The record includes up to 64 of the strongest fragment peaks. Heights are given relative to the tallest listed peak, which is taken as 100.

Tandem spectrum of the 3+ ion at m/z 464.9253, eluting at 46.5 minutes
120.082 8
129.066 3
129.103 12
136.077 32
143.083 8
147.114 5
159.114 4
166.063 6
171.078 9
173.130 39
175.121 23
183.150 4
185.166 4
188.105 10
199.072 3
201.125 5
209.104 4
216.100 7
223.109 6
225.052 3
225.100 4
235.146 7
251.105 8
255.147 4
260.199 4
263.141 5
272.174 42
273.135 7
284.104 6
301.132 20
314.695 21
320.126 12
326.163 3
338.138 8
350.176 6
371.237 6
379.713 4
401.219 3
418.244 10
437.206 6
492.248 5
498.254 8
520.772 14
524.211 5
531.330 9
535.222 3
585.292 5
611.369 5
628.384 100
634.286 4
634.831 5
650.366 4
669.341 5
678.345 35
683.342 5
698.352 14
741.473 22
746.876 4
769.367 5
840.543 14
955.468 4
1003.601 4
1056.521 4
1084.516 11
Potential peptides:
- NTSSYVIPLKDR, 99%
Modified residues: none | Elemental formula: C61H101N17O20 | Monoisotopic mass: 1391.7409 Da | Mass error: +9.5 ppm | Explained intensity: 49% | Bond coverage: 8 of 11 | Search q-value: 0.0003 | Order not fixed by the main ion series: N1-T2, K10-D11
Explained peaks: 136.077 Y immonium | 175.121 y1 | 188.105 a2 | 199.072 b2-NH3 | 216.100 b2 | 223.109 internal-SY-CO | 235.146 internal-YV-CO | 251.105 internal-SY | 263.141 internal-YV | 314.695 y5²⁺ | 320.126 internal-SSY-H2O | 338.138 internal-SSY | 350.176 internal-SYV | 371.237 y6²⁺ | 401.219 y3-NH3 | 418.244 y3 | 437.206 internal-SSYV | 531.330 y4 | 535.222 b5-H2O | 628.384 y5 | 634.286 b6-H2O | 741.473 y6 | 840.543 y7 | 1003.601 y8

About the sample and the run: Protein digestion was performed with trypsin. Instrument = Orbitrap Fusion Lumos; fragmentation = HCD.